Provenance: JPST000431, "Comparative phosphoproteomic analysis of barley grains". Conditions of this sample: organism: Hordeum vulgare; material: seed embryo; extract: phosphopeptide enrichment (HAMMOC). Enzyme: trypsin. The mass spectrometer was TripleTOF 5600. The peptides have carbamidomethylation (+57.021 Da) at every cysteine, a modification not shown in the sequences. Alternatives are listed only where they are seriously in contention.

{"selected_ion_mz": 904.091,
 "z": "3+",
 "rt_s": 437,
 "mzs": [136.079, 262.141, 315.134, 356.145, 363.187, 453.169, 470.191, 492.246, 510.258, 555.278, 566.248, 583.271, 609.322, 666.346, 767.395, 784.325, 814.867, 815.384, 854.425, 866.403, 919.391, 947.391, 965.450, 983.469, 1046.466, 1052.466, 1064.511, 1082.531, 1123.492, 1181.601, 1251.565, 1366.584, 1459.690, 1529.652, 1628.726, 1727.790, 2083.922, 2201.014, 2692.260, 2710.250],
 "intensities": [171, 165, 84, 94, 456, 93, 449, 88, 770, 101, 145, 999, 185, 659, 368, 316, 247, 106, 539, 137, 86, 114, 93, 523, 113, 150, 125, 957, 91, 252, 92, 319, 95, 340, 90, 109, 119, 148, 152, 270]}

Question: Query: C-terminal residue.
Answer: That is lysine (K).

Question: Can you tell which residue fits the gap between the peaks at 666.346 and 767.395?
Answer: The peaks are 101.049 apart, matching threonine (T) with residue mass 101.048.

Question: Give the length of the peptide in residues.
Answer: Residue count: 25.

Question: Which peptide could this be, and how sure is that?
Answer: NPEEIPWGEAGADYVVESTGVFTDK (0.99)

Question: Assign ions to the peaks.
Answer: y(2) = 262.14 | y(3) = 363.19 | y(4) = 510.26 | y(5) = 609.32 | y(6) = 666.35 | y(7) = 767.40 | y(8) = 854.43 | y(9) = 983.47 | y(9)++ = 492.25 | y(10) = 1082.53 | y(11) = 1181.60 | y(13) = 1459.69 | y(20)++ = 1064.51 | b(4) = 470.19 | b(5) = 583.27 | b(7) = 866.40 | b(9) = 1052.47 | b(10) = 1123.49 | b(12) = 1251.57 | b(13) = 1366.58 | b(14) = 1529.65 | b(15) = 1628.73 | b(16) = 1727.79 | b(21) = 2201.01 | y(9)-H2O = 965.45 | b(4)-NH3 = 453.17 | b(5)-NH3 = 566.25 | b(20)-H2O = 2083.92 | a(5) = 555.28 | p = 2710.25 | internal PEE = 356.15 | Y immonium = 136.08

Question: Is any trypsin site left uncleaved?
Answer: It has none.

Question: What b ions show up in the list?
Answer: b4, b5, b7, b9, b10, b12, b13, b14, b15, b16 and b21.

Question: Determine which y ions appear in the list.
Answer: y2, y3, y4, y5, y6, y7, y8, y9, y10, y11, y13 and y20.

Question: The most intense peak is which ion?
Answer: The identity of the m/z 583.271 peak is b(5): the first 5 residues (NPEEI), charge 1+.